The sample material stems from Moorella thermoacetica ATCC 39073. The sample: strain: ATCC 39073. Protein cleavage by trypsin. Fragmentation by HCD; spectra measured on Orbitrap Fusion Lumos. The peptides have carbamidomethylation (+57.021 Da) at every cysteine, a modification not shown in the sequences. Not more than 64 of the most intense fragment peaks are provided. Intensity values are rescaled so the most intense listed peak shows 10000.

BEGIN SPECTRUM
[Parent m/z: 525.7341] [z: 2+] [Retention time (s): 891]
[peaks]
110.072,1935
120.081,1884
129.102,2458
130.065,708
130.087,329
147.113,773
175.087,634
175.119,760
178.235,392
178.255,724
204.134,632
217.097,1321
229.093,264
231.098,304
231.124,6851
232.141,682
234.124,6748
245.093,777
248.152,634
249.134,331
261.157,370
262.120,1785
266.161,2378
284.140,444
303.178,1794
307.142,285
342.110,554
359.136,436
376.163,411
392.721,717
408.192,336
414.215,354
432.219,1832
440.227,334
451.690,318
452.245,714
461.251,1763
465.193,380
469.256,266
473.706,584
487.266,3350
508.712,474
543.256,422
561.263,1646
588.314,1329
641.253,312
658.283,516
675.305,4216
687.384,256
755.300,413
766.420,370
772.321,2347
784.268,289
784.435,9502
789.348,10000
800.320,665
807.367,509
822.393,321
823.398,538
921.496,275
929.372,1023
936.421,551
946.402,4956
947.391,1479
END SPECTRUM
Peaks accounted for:
175.12 y1
232.14 y2
303.18 y3
432.22 y4
561.26 y5
675.31 y6
789.35 y7
936.42 y8
262.12 b2
376.16 b3
414.22 y4-H2O
543.26 y5-H2O
658.28 y6-NH3
772.32 y7-NH3
245.09 b2-NH3
359.14 b3-NH3
234.12 a2
229.09 internal NN
120.08 immonium F
Assignment: NFNNEEAGR
Confidence: 99%
Lower-ranked matches: none close
Modified residues: none | Formula: C42H63N15O17 | Mass error: +1.0 ppm | Intensity explained: 41% | Precursor neutral mass: 1049.454 Da